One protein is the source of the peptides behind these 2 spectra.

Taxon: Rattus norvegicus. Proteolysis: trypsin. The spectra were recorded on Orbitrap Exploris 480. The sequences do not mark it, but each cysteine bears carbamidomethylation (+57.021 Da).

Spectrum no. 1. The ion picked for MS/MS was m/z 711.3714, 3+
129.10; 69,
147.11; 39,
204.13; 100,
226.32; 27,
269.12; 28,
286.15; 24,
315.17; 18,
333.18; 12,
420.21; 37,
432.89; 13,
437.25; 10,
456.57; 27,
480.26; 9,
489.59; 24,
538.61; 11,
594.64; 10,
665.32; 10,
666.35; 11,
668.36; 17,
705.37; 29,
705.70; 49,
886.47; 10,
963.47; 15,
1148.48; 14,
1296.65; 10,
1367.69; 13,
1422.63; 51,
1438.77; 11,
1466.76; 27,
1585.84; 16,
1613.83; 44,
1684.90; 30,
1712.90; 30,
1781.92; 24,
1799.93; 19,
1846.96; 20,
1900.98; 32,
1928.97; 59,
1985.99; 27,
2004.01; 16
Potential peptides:
1. ERPHEGTRPVHAVFVSEGK 0.99
What each peak is:
m/z 129.10: y1-H2O
m/z 147.11: y1
m/z 204.13: y2
m/z 269.12: b2-NH3
m/z 286.15: b2
m/z 315.17: y3-H2O
m/z 333.18: y3
m/z 420.21: y4
m/z 666.35: y6
m/z 668.36: y18^3
m/z 705.37: p-H2O^3
m/z 705.70: p-NH3^3
m/z 963.47: b8
m/z 1296.65: b11
m/z 1367.69: b12
m/z 1438.77: a13
m/z 1466.76: b13
m/z 1585.84: a14
m/z 1613.83: b14
m/z 1684.90: a15
m/z 1712.90: b15
m/z 1781.92: b16-H2O
m/z 1799.93: b16
m/z 1846.96: y17
m/z 1900.98: a17
m/z 1928.97: b17
m/z 1985.99: b18

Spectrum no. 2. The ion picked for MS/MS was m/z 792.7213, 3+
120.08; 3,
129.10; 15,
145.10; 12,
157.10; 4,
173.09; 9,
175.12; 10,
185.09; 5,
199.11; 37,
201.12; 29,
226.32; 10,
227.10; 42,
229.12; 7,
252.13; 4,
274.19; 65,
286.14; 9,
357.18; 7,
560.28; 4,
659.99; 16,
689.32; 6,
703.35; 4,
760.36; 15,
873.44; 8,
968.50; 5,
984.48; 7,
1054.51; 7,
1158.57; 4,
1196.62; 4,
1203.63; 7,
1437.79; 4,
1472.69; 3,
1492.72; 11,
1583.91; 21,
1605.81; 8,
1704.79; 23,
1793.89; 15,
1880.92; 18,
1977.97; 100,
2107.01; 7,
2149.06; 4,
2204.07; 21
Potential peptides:
1. ATPEPSSTLSSDTVSRLEEDVR 0.99
What each peak is:
m/z 145.10: a2
m/z 157.10: int PS-CO
m/z 173.09: b2
m/z 175.12: y1
m/z 185.09: int PS
m/z 199.11: int TP
m/z 201.12: int LS
m/z 227.10: int PE
m/z 252.13: b3-H2O
m/z 274.19: y2
m/z 703.35: y12^2
m/z 1203.63: y10
m/z 1492.72: y13
m/z 1605.81: y14
m/z 1793.89: y16
m/z 1880.92: y17
m/z 1977.97: y18
m/z 2107.01: y19
m/z 2204.07: y20

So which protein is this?
Coronin-1A (Coro1a, Q91ZN1).

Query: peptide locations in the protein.
ERPHEGTRPVHAVFVSEGK (215-233), ATPEPSSTLSSDTVSRLEEDVR (417-438).

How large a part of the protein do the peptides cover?
41/461 residues (9%).